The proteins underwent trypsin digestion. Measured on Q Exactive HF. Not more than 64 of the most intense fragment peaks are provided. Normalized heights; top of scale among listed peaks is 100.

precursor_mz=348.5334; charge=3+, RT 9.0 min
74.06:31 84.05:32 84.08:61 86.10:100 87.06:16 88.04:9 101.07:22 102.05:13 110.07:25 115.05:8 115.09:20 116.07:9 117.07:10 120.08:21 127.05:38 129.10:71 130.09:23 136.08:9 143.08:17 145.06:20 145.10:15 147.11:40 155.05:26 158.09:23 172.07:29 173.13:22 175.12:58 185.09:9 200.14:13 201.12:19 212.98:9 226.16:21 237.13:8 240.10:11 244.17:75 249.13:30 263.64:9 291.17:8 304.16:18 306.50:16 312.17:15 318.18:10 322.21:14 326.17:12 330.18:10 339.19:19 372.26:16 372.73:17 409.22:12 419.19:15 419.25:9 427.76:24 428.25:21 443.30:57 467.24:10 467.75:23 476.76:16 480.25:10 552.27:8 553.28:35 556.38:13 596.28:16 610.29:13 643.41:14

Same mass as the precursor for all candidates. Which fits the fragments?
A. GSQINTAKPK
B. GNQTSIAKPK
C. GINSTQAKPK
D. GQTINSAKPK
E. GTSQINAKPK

Choice B, GNQTSIAKPK. Series b and y, matched ions: 6 for A, 10 for B, 5 for C, 5 for D and 5 for E.

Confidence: very high
Fragment assignments: y1 (147.11) | y1^2 (74.06) | y2 (244.17) | y3 (372.26) | y4 (443.30) | y5 (556.38) | y6 (643.41) | y6^2 (322.21) | y7^2 (372.73) | b2 (172.07) | y1-H2O (129.10) | y1-NH3 (130.09) | y2-H2O (226.16) | y8-H2O^2 (427.76) | y8-NH3^2 (428.25) | b2-NH3 (155.05) | immonium Q-NH3 (84.05) | immonium K-NH3 (84.08) | immonium L/I (86.10) | immonium N (87.06) | immonium Q (101.07)